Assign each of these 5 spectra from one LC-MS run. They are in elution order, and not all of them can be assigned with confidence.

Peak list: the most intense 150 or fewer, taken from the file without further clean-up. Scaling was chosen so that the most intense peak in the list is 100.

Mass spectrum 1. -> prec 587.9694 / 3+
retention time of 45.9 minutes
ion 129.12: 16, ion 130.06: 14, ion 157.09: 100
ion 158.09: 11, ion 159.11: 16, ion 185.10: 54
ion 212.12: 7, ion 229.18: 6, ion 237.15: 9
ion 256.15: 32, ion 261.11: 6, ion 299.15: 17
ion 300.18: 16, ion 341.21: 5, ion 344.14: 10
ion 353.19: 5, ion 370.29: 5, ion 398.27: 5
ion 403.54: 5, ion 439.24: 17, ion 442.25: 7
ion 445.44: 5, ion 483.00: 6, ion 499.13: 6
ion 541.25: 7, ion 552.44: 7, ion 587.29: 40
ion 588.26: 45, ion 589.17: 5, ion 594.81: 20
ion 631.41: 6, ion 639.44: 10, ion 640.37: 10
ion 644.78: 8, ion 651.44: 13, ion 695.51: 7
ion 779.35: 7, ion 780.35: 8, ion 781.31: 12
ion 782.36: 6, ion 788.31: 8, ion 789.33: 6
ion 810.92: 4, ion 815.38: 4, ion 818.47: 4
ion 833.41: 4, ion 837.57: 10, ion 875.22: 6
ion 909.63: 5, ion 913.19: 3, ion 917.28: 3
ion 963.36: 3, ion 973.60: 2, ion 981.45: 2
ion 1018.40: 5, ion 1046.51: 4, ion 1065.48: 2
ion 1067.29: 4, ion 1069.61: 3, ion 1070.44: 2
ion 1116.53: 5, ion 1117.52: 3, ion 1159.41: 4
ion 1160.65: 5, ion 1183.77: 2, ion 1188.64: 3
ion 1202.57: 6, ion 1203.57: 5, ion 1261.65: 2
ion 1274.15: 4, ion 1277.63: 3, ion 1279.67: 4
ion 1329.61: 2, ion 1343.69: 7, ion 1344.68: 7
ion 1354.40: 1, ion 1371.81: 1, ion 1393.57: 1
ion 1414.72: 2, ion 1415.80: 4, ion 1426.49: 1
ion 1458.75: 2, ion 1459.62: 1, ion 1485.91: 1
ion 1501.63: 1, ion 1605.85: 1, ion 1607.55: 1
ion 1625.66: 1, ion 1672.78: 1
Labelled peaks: 261.11 y(3)++ +KW(diox)R | 781.31 y(5) +PY | 909.63 y(6) +Q | 1279.67 y(10) | 1393.57 y(11) +N | 185.10 b(2) +AI | 256.15 b(3) +A | 695.51 b(7) | 981.45 b(10) +SAQ | 157.09 a(2) or y(1)-H2O
Peptide: AIAINPDSAQPYKW(diox)R - likely, 70%; or something unlisted - unlikely, 30%
Neutral mass: 1760.886 Da

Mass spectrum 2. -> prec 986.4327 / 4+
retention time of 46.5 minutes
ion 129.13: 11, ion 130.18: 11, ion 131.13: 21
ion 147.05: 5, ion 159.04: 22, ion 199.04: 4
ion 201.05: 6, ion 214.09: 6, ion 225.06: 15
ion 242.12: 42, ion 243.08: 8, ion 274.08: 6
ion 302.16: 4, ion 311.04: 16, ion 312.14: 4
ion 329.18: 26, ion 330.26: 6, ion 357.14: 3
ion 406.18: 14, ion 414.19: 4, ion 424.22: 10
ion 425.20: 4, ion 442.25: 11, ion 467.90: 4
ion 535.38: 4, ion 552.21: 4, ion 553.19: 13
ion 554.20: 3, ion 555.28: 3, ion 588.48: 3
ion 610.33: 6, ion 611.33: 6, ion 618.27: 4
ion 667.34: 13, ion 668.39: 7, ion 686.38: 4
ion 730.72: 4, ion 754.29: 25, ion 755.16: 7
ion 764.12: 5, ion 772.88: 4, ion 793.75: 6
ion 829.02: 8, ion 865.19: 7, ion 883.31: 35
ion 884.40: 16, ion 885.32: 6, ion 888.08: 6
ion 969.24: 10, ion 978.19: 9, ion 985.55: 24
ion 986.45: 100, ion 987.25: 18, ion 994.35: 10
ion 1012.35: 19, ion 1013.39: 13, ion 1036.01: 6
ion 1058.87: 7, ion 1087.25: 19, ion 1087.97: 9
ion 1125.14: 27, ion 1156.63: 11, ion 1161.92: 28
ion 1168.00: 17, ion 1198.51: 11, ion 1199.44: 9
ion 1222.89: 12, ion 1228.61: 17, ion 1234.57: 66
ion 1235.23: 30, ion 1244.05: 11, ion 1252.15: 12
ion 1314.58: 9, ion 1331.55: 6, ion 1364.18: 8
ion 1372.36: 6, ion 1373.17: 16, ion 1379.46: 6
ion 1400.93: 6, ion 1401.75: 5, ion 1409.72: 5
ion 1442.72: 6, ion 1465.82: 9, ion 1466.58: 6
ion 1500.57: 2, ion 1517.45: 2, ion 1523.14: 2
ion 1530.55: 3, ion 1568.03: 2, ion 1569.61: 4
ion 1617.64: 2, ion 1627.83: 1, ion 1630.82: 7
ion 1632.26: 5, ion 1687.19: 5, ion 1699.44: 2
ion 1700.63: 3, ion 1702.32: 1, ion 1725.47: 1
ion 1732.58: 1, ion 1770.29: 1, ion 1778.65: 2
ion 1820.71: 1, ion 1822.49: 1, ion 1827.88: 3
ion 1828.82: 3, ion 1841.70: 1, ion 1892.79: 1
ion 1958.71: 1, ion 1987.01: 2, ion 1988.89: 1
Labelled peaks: 147.05 y(1) +K | 406.18 y(4) +GSD | 553.19 y(5) +F | 610.33 y(6) +G | 667.34 y(7) +G | 754.29 y(8) +S | 883.31 y(9) +E | 1012.35 y(10) +E | 1198.51 y(11) +W | 1569.61 y(15) | 978.19 y(18)++ +KEE | 1400.93 y(25)++ | 1087.25 y(29)+++ | 1125.14 y(30)+++ +I | 1234.57 y(33)+++ +SLQ | 242.12 b(2) +LQ | 329.18 b(3) +S | 442.25 b(4) +L | 1500.57 b(13) | 1987.01 b(17) | 1372.36 b(24)++ | 1465.82 b(25)++ +W | 129.13 y(1)-H2O | 225.06 b(2)-NH3 | 311.04 b(3)-H2O | 424.22 b(4)-H2O | 552.21 b(5)-H2O | 214.09 a(2) | 414.19 a(4) | 994.35 y(10)-H2O or b(17)++ | 159.04 immonium W | 554.20 y(5) isotope | 668.39 y(7) isotope | 755.16 y(8) isotope | 1199.44 y(11) isotope
Peptide: LQSLQISNEKEDDENENKEEQGADWEESGGFGSDK via the M+1 peak - likely, 70%; or LQSLQISNEKEDDENEN(deam)KEEQGADWEESGGFGSDK - unlikely, 10%; or something unlisted - unlikely, 20%
Neutral mass: 3941.702 Da (M+1 peak)

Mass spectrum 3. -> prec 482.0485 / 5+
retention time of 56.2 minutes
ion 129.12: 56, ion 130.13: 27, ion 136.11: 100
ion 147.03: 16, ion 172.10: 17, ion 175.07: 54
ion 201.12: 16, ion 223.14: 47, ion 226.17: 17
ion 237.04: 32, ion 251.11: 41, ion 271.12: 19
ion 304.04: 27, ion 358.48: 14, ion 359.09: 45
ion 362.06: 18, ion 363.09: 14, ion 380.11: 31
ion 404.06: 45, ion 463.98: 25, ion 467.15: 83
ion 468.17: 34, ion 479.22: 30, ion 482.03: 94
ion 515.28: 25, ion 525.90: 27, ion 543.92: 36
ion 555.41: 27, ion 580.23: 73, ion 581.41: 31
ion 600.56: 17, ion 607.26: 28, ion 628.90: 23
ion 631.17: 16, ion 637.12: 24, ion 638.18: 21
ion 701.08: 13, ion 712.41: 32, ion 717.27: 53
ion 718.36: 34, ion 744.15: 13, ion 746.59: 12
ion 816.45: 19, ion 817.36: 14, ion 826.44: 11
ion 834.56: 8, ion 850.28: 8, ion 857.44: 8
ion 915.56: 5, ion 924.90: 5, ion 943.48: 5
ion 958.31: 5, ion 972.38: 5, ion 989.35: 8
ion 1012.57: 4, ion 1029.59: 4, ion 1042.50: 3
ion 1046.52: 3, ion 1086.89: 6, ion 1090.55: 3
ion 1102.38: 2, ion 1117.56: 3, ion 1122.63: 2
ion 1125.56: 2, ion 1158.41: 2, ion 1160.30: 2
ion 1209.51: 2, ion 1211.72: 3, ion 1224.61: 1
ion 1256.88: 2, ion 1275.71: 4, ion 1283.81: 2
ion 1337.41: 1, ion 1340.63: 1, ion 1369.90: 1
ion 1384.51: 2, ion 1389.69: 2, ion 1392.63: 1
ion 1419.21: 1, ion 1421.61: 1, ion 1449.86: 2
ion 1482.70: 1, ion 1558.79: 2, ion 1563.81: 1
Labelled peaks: nothing assigned
Peptide: no reliable match
Neutral mass: 2405.206 Da

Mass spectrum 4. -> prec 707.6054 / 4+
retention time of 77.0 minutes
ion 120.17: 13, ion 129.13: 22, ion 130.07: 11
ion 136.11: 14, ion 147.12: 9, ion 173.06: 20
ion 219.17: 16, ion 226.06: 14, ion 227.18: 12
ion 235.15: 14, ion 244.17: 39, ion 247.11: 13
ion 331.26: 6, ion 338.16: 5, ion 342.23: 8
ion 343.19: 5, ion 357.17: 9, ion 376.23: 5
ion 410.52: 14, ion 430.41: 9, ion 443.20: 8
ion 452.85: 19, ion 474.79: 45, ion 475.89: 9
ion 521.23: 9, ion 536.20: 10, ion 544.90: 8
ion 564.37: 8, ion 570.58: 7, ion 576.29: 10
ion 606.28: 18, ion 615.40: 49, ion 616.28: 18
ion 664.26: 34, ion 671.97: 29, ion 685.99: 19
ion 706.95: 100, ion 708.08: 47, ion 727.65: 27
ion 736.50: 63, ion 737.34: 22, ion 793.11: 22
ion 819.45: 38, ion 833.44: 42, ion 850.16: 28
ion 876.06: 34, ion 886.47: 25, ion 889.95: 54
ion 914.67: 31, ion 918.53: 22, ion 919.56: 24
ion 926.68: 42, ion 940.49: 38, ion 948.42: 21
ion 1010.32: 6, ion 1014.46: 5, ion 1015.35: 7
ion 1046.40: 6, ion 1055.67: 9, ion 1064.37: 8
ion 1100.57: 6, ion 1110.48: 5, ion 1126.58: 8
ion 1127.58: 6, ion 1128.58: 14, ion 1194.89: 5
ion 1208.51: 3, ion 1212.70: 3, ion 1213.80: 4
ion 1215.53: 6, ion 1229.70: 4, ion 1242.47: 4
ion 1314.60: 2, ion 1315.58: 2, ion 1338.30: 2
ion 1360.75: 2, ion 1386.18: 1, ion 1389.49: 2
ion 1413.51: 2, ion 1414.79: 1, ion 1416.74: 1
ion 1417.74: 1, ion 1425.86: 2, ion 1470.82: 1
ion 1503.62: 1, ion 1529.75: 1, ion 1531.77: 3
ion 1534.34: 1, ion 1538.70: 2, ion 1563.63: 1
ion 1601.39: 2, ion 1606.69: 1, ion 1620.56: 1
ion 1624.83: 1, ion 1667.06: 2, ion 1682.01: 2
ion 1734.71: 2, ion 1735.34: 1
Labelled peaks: 331.26 y(2) +RR | 338.16 y(5)++ +TNE | 452.85 y(7)++ +TK | 1229.70 y(10) +PID | 615.40 y(10)++ | 671.97 y(11)++ +L | 736.50 y(12)++ +E | 793.11 y(13)++ +I | 850.16 y(14)++ +N | 914.67 y(15)++ +E | 1064.37 y(18)++ +GEI | 1194.89 y(21)++ +GGF | 886.47 b(8) | 1128.58 b(10) +IE | 1242.47 b(11) +N | 443.20 y(3)-NH3 | 1212.70 y(10)-NH3 | 1682.01 y(14)-NH3 | 536.20 b(5)-NH3 | 1110.48 b(10)-H2O | 1100.57 a(10) | 120.17 immonium F | 136.11 immonium Y
Peptide: QYFGGFGEIENIELPIDTKTNERR via the M+1 peak - likely, 80%; or QYFGGFGEIEN(deam)IELPIDTKTNERR - unlikely, 15%
Neutral mass: 2826.392 Da (M+1 peak)

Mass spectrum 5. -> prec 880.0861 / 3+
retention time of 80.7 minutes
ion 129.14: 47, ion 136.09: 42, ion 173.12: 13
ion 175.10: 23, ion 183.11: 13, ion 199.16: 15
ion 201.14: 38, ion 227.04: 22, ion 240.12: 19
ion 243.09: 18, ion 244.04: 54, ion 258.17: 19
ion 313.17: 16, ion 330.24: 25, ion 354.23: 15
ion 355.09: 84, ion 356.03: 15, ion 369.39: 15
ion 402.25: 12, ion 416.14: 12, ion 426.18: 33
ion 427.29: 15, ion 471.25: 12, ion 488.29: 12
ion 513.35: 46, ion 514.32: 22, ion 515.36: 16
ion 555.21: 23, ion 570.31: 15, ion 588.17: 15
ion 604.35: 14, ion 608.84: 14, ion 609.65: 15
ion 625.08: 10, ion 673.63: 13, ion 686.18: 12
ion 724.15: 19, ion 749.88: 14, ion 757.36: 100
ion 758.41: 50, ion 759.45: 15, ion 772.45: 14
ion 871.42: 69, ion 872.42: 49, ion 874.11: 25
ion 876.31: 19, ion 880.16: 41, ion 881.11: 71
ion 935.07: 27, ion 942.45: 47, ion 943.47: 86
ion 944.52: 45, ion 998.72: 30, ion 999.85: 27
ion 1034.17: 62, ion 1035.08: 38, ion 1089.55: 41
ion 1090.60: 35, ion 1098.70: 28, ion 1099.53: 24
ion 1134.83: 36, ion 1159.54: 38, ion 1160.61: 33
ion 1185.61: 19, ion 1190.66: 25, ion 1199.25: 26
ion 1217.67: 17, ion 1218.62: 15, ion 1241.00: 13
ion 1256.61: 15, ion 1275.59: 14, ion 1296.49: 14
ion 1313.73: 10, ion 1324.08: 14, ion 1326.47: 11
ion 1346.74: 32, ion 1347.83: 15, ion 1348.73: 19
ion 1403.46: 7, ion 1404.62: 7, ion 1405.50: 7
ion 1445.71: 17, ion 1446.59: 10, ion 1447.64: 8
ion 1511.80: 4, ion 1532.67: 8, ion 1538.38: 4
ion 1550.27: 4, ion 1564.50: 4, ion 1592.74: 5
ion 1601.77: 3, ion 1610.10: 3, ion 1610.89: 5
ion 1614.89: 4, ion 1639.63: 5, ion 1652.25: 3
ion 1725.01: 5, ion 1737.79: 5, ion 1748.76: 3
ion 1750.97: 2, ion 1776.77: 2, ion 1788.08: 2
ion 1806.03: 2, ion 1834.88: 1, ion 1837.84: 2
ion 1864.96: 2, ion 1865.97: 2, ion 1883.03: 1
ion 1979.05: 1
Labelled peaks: 175.10 y(1) +R | 173.12 y(3)++ +AV | 416.14 y(4) +A | 513.35 y(5) +P | 757.36 y(7) +PF | 871.42 y(8) +N | 942.45 y(9) +A | 1089.55 y(10) +F | 1217.67 y(11) +K | 609.65 y(11)++ | 1346.74 y(12) +E | 673.63 y(12)++ | 1445.71 y(13) +V | 1737.79 y(15) +EY | 998.72 y(17)++ +EE | 1034.17 y(18)++ +A | 1098.70 y(19)++ +E | 244.04 b(2) +QN(deam) | 227.04 b(2)-NH3 | 355.09 b(3)-NH3 | 555.21 b(5)-NH3 | 1403.46 b(12)-H2O | 1532.67 b(13)-NH3 | 874.11 p-H2O+++ | 136.09 immonium Y | 356.03 b(3)-NH3 isotope | 758.41 y(7) isotope | 872.42 y(8) isotope | 1090.60 y(10) isotope | 1218.62 y(11) isotope | 1347.83 y(12) isotope | 1404.62 b(12)-H2O isotope | 1446.59 y(13) isotope
Peptide: QN(deam)QAEAEEEYVEKFANPFPAAVR - probable, 90%; or QNQ(deam)AEAEEEYVEKFANPFPAAVR - unlikely, 5%
Mods: deamidation on N2 | Error: +0.7 ppm | Bonds covered: 16 of 22 | Neutral mass: 2637.236 Da | Residues the ladder does not order: Q1-N2, Q3-A4, E9-Y10, P17-F18, A21-V22

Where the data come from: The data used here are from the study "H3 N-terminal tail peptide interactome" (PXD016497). Sample: Xenopus laevis. Conditions of this sample: material: egg extract; extract: biotinylated H3.3 N-terminal tail peptide pull-down, streptavidin beads. The peptides result from digestion with trypsin. Instrument: Orbitrap Fusion (fragmentation by HCD). Fragment m/z values are accurate only to about 0.5.